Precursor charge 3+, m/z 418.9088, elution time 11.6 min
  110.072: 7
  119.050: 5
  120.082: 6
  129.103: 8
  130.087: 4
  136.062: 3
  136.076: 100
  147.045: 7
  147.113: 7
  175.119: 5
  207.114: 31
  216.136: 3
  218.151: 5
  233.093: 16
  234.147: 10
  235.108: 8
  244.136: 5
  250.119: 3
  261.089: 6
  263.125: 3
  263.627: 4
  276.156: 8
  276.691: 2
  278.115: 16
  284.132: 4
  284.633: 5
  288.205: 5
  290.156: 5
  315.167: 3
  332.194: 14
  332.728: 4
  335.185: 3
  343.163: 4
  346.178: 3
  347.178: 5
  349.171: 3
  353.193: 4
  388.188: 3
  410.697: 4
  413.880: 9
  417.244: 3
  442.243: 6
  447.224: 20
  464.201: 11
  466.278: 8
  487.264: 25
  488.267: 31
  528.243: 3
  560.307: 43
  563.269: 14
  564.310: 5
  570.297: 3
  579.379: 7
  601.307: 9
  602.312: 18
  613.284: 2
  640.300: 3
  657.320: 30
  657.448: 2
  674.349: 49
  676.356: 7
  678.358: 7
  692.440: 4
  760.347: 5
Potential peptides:
1. SKHILIVDDSK (highly likely, 90%)
Calculated monoisotopic mass: 1253.6980 Da | Protein's organism: Nitratidesulfovibrio vulgaris | Neutral mass: 1253.705 Da | Order taken from the database: S1-K2
Peak annotations:
| m/z | ion |
|---|---|
| 563.269 | y5 |
| 464.201 | y4 |
| 234.147 | y2 |
| 466.278 | b4 |
| 129.103 | y1-H2O |
| 110.072 | imm. H |
| 147.113 | y1 |
| 676.356 | y6 |
| 353.193 | b3 |
| 692.440 | b6 |
| 130.087 | y1-NH3 |
| 335.185 | b3-H2O |
| 216.136 | b2 |
| 349.171 | y3 |
Probable second peptide in the scan: YNLDNAK (2+, m/z 419.21): y2 218.151, b2 278.115, y3 332.194, y4 447.224, y5 560.307, y6 674.349

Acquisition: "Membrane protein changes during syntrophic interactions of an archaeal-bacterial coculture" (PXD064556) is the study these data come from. The study covers Nitratidesulfovibrio vulgaris str. Hildenborough and Methanococcus maripaludis S2. Experimental condition: material: whole cells; medium: CCMA medium, anaerobic, 37 °C; time: stationary phase. Digestion enzyme: trypsin. The instrument in this experiment was Orbitrap Exploris 480; ions were fragmented by HCD.